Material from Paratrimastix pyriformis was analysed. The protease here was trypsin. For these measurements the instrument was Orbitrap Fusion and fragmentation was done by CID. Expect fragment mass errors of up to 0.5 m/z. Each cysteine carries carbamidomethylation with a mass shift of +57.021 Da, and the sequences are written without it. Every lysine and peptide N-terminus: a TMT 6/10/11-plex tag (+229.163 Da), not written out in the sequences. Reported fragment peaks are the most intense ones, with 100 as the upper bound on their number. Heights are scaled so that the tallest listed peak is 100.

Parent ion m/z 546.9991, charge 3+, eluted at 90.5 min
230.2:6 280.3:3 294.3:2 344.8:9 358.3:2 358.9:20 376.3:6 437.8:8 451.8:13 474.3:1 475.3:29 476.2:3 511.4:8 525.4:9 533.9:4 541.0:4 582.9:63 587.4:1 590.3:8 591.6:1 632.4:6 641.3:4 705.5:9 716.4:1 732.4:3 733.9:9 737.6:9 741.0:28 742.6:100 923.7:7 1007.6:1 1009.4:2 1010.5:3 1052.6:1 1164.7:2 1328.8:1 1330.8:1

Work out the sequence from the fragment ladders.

The 3+ precursor ion, m/z 546.9991, has neutral mass 1637.975 Da.

y ions: C-terminus first, starting mass water plus a proton (19.018):
y1 376.3: +357.3 = K(+229.16)
y2 475.3: +99.0 = V
y3 590.3: +115.0 = D
y4 737.6: +147.3 = F
y5 923.7: +186.1 = W
y6 1052.6: +128.9 = E
Last y ion to MH+: 586.4 = K(+229.16) with the terminal +229.16

For the b series, read from the N-terminus and start from a proton (1.007):
b1 587.4: +586.4 = K(+229.16) with the terminal +229.16
b2 716.4: +129.0 = E
b? 1164.7: +448.3 = a gap, not read here
Last b ion to whole peptide (MH+, less water): 456.3 = perhaps K(+229.16) + V (order unknown)

The assignment is KEWFDVK, and calculation gives its mass as 1637.975 Da.

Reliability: firm, 99%
Ion assignments:
294.3  b1^2
358.9  b2^2
376.3  y1
451.8  b3^2
475.3  y2
476.2  y2 isotope
525.4  b4^2
541.0  precursor-H2O^3
582.9  b5^2
587.4  b1
590.3  y3
632.4  b6^2
716.4  b2
737.6  y4
923.7  y5
1052.6  y6
1164.7  b5